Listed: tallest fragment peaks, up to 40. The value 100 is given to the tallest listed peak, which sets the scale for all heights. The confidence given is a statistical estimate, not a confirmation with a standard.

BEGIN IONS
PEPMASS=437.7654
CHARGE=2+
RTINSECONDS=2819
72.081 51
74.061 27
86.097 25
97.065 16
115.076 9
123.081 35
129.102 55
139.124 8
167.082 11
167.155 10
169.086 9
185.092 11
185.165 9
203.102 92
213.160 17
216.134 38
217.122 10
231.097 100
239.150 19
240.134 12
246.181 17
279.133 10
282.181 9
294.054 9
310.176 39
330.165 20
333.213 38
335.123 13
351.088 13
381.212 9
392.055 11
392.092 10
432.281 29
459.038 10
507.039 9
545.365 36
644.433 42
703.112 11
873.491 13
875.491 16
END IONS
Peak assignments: 72.081 is imm(V), 74.061 is a1+, 86.097 is imm(L/I), 185.165 is int(VL-CO), 203.102 is a2+, 213.160 is int(VL), 216.134 is int(SK), 231.097 is b2+, 246.181 is y2+, 330.165 is b3+, 333.213 is y3+, 432.281 is y4+, 545.365 is y5+, 644.433 is y6+
Possible identities:
- TEVLVSKV | 0.99
Mods: none
Molecular formula: C39H71N9O13
Theoretical neutral mass: 873.5171 Da
Intensity explained: 58%
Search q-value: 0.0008
Species: Homo sapiens
Order taken from the database: T1-E2, K7-V8

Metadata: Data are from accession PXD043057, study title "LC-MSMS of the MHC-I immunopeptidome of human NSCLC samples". Derived from Homo sapiens. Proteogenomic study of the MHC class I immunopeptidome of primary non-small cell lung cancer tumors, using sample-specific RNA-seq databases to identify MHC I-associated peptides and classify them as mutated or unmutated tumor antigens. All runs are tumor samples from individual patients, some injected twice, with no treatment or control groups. Conditions of this sample: material: lung tumor tissue; clinical group: non-small cell lung carcinoma; extract: MHC class I immunoprecipitation (W6/32), eluted peptides. Take into account that no protease digestion was applied to these peptides. Data were collected on orbitrap.